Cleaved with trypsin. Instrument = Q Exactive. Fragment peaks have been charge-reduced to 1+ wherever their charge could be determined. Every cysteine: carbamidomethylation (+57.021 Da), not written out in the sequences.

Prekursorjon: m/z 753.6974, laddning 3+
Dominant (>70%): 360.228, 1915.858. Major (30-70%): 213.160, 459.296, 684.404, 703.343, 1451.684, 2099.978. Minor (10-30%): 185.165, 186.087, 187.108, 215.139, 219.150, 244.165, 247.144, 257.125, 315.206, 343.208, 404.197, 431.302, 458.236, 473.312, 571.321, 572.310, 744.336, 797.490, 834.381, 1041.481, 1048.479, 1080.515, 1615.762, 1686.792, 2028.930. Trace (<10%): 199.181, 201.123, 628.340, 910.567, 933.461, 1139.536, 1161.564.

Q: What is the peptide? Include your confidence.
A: NAALCDVGPTVLDVMGLECPK (very strong)

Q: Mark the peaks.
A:
ion	m/z
b2+	186.087
y2+	244.165
b3+	257.125
y3+	404.197
y6+	703.343
b7+	744.336
y7+	834.381
y8+	933.461
y9+	1048.479
b11-H2O+	1080.515
y10+	1161.564